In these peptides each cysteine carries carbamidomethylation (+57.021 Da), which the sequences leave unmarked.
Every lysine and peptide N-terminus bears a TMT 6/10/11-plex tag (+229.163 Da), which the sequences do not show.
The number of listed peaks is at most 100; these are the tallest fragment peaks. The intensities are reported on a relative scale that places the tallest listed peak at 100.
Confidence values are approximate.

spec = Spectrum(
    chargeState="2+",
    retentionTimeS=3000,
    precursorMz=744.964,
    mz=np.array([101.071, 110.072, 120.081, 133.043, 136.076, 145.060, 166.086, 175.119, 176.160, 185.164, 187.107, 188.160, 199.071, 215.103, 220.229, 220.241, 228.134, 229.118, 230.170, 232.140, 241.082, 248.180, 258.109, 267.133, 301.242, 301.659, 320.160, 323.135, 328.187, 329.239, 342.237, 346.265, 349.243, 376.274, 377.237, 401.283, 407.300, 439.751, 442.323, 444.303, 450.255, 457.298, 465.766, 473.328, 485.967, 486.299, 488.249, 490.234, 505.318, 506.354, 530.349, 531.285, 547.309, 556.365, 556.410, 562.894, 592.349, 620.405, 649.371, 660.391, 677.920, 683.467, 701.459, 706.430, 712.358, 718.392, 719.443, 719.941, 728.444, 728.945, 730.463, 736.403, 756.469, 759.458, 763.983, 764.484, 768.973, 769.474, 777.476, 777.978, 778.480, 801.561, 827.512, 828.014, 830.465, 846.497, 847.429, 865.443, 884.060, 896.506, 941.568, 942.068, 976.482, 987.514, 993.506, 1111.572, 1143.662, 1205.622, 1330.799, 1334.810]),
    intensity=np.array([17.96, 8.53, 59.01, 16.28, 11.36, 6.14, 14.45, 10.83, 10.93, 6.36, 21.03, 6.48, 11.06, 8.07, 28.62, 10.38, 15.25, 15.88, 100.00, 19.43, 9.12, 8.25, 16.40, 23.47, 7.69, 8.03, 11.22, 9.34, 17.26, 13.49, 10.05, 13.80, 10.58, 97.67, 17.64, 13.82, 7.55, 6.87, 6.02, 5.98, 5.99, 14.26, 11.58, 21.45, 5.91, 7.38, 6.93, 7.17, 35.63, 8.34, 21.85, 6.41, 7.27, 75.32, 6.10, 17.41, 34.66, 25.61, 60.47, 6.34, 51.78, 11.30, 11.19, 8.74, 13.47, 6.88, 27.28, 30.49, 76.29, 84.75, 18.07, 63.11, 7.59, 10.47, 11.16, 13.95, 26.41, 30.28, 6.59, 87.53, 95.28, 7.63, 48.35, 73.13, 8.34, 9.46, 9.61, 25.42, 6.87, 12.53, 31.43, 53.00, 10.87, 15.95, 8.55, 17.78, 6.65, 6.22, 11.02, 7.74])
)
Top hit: VW[Dioxidation]LVSLGPK (0.40)
Observed mass: 1487.913 Da
Identified fragments:
376.274	y1+
473.328	y2+
530.349	y3+
730.463	y5+
329.239	b1+
547.309	b2+
660.391	b3+
759.458	b4+
846.497	b5+
1143.662	y8-NH3+
941.568	b6-H2O+
301.242	a1+
230.170	whole tag

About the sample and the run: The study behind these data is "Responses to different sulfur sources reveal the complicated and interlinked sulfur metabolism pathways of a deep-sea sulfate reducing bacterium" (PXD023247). Sample: Oceanidesulfovibrio marinus. Experimental condition: run type: fraction series; strain: CS1; material: cells. Protease: trypsin. Note that the data were acquired on Q Exactive Plus with HCD fragmentation.